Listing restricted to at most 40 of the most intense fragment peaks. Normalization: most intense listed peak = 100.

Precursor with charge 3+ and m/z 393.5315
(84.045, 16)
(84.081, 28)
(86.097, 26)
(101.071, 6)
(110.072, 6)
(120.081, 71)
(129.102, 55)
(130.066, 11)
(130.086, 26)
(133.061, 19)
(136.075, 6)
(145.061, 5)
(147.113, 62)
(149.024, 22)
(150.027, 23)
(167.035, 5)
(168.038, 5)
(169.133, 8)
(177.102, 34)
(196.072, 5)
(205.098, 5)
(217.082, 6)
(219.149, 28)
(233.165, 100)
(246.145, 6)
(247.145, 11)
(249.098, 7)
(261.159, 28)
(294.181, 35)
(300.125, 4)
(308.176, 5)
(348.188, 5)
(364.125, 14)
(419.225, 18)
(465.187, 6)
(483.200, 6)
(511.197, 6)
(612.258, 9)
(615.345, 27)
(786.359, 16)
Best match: GFGSSQPVASNK (prob. 99%)
Modified residues: none | Mass error: -0.1 ppm | Share of listed intensity explained: 49% | Backbone bonds with an ion: 6 of 11 | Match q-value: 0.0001
Labelled peaks:
(84.045, 16) [imm Q-17]
(84.081, 28) [imm K-17]
(86.097, 26) [n/a]
(101.071, 6) [imm Q]
(110.072, 6) [n/a]
(120.081, 71) [imm F]
(129.102, 55) [y1-18]
(130.066, 11) [n/a]
(130.086, 26) [y1-17]
(133.061, 19) [n/a]
(136.075, 6) [n/a]
(145.061, 5) [n/a]
(147.113, 62) [y1]
(149.024, 22) [n/a]
(150.027, 23) [n/a]
(167.035, 5) [n/a]
(168.038, 5) [n/a]
(169.133, 8) [n/a]
(177.102, 34) [a2]
(196.072, 5) [n/a]
(205.098, 5) [b2]
(217.082, 6) [n/a]
(219.149, 28) [n/a]
(233.165, 100) [n/a]
(246.145, 6) [n/a]
(247.145, 11) [n/a]
(249.098, 7) [n/a]
(261.159, 28) [y2]
(294.181, 35) [n/a]
(300.125, 4) [n/a]
(308.176, 5) [y6^2+]
(348.188, 5) [y3]
(364.125, 14) [n/a]
(419.225, 18) [y4]
(465.187, 6) [n/a]
(483.200, 6) [n/a]
(511.197, 6) [n/a]
(612.258, 9) [n/a]
(615.345, 27) [y6]
(786.359, 16) [n/a]

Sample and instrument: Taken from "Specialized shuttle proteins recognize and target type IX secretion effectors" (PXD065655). The sample originates from Flavobacterium johnsoniae. The proteins underwent trypsin digestion. Instrument of acquisition: Q Exactive Plus. Processing: isotope clusters collapsed and converted to charge 1; other peaks left as measured.